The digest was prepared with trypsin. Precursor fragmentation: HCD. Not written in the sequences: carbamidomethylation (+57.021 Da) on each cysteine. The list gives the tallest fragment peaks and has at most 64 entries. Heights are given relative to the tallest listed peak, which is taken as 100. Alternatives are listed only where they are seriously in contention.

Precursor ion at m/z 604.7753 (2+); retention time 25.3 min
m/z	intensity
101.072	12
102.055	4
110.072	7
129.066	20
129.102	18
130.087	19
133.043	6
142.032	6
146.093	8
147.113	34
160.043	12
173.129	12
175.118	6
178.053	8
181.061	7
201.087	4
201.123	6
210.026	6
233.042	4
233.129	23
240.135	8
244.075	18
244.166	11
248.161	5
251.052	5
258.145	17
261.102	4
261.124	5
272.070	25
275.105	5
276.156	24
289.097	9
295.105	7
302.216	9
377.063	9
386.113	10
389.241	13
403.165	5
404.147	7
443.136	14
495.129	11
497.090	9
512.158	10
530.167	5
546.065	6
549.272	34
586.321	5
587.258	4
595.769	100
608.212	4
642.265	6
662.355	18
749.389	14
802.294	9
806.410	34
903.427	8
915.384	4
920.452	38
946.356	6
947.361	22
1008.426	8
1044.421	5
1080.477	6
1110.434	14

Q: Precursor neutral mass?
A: The expression (m/z − 1.00728) × 2 evaluates to 1207.536 Da.

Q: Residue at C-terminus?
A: K, lysine.

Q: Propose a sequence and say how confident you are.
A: QCNGSLCLEK 99%

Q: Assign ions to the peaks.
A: y1 (147.11) | y2 (276.16) | y3 (389.24) | y4 (549.27) | y5 (662.36) | y6 (749.39) | y7 (806.41) | y8 (920.45) | y9 (1080.48) | b2 (289.10) | y1-18 (129.10) | y1-17 (130.09) | y2-18 (258.15) | y8-17 (903.43) | b2-17 (272.07) | b3-17 (386.11) | b4-17 (443.14) | b5-17 (530.17) | b6-18 (642.27) | b7-18 (802.29) | b8-18 (915.38) | b9-18 (1044.42) | a1 (101.07) | a2 (261.10) | parent-18^2 (595.77) | int(SL-28) (173.13) | int(SL) (201.12) | int(CLE) (403.17) | Imm-E (102.06) | Imm-C(cam) (133.04)

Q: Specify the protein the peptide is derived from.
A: BCL11 transcription factor A (BCL11A, Q9H165), residues 70 to 79.